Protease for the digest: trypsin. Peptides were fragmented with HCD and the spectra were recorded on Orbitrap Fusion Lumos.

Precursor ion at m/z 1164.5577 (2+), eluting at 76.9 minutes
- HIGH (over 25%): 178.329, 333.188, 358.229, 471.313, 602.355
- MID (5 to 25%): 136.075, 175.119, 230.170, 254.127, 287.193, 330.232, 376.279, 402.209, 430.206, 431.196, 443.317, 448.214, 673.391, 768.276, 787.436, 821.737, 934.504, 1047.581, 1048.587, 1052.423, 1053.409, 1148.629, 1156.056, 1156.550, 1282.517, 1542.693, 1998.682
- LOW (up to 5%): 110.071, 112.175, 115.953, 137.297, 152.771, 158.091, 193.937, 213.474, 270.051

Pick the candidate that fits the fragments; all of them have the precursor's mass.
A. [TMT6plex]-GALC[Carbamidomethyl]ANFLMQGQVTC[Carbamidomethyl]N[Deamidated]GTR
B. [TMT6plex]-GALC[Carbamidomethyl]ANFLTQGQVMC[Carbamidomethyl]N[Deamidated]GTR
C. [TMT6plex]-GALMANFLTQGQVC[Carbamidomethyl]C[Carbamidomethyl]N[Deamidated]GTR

C, i.e. [TMT6plex]-GALMANFLTQGQVC[Carbamidomethyl]C[Carbamidomethyl]N[Deamidated]GTR. Match counts for b and y ions: 6 for A, 6 for B and 14 for C.

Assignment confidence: 0.99
Explained peaks: 158.091: y1-NH3+; 175.119: y1+; 230.170: intact tag; 287.193: b1+; 330.232: a2+; 333.188: y3+; 358.229: b2+; 430.206: y4-H2O+; 443.317: a3+; 448.214: y4+; 471.313: b3+; 602.355: b4+; 673.391: b5+; 768.276: y6+; 787.436: b6+; 934.504: b7+; 1047.581: b8+; 1048.587: b8+ M+1; 1052.423: y9+; 1148.629: b9+; 1156.056: prec-NH3++